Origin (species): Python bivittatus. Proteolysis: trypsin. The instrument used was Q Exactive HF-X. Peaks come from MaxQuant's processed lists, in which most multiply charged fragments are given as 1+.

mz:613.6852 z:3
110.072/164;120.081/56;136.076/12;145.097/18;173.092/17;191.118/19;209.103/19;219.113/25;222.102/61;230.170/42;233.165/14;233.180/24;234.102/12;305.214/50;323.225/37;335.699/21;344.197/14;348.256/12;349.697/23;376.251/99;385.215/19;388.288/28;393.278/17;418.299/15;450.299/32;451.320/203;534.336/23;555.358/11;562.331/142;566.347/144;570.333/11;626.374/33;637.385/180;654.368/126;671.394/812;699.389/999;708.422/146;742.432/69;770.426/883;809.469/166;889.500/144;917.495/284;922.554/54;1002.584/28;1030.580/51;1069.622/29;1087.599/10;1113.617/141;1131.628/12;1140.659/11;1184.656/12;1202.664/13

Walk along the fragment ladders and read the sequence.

Precursor m/z 613.6852, charge 3+, neutral mass 1838.034 Da.

Reading the y ions from the C-terminus, with water plus a proton (19.018) as the start:
y1 451.320: +432.302 = K(+304.21)
y2 566.347: +115.027 = D
y3 637.385: +71.038 = A
y4 708.422: +71.037 = A
y5 809.469: +101.047 = T
y6 922.554: +113.085 = L/I
y7 1069.622: +147.068 = F
y8 1140.659: +71.037 = A
Step from the final y ion to the whole peptide (MH+): 698.38 = an unresolved gap

Stepping through the b ions from the N-terminus, beginning from a proton (1.007):
b1 376.251: +375.244 = A with the terminal +304.21
b2 562.331: +186.080 = W
b3 699.389: +137.058 = H
b4 770.426: +71.037 = A
b5 917.495: +147.069 = F
b6 1030.580: +113.085 = L/I
b7 1131.628: +101.048 = T
b8 1202.664: +71.036 = A
From the last b ion up to MH+ less water: 618.37 = a gap that fits K(+304.21) + W (order open)

Record: peptide [TMTpro]-AWHAFLTAADK[TMTpro], matched; mass 1838.034 Da, calculated. Note that the steps do not separate L from I.

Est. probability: 0.99
What each peak is:
* 451.320 = y1
* 566.347 = y2
* 637.385 = y3
* 708.422 = y4
* 809.469 = y5
* 922.554 = y6
* 1069.622 = y7
* 1140.659 = y8
* 376.251 = b1
* 562.331 = b2
* 699.389 = b3
* 770.426 = b4
* 917.495 = b5
* 1030.580 = b6
* 1131.628 = b7
* 1202.664 = b8
* 1113.617 = b7-H2O
* 1184.656 = b8-H2O
* 348.256 = a1
* 534.336 = a2
* 671.394 = a3
* 742.432 = a4
* 889.500 = a5
* 1002.584 = a6
* 145.097 = int TA-CO
* 173.092 = int TA
* 191.118 = int AF-CO
* 209.103 = int HA
* 219.113 = int AF
* 110.072 = immonium H
* 120.081 = immonium F
* 305.214 = intact tag